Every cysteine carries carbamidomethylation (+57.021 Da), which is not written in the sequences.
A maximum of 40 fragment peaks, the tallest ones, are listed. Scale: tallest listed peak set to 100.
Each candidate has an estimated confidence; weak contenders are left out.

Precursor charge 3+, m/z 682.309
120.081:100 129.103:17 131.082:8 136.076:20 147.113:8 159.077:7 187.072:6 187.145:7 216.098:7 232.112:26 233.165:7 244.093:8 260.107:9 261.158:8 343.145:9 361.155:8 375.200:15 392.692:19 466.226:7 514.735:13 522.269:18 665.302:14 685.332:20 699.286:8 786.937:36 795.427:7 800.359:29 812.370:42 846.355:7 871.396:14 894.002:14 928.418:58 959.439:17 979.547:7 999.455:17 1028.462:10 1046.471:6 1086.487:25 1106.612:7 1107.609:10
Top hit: IGGHANDFFSAGADYFNNK
Est. probability: 0.99
Other possibilities: n/a
Chemical formula: C92H125N25O29; Theoretical neutral mass: 2043.9075 Da; Bonds covered: 12 of 18; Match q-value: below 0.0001; Measured neutral mass: 2043.905 Da
Ions assigned:
- 120.081: imm F
- 129.103: y1-H2O
- 131.082: y2++
- 136.076: imm Y
- 147.113: y1
- 159.077: int SA
- 187.072: int AD
- 216.098: int SAG
- 244.093: int GAD
- 261.158: y2
- 375.200: y3
- 514.735: b10-H2O++
- 522.269: y4
- 665.302: b7
- 685.332: y5
- 800.359: y6
- 812.370: b8
- 871.396: y7
- 928.418: y8
- 959.439: b9
- 999.455: y9
- 1028.462: b10-H2O
- 1046.471: b10
- 1086.487: y10

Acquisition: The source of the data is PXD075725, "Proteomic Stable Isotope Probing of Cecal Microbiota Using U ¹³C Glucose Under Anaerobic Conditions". Sample details: organism: mouse cecal microbiota; treatment: 100% U-13C glucose labelling; medium: deoxygenated M9 medium with 0.3 g/L sodium thioglycolate; setting: anaerobic incubation. The peptides come from proteins digested with trypsin. MS/MS on Orbitrap Fusion Lumos, fragmentation by HCD.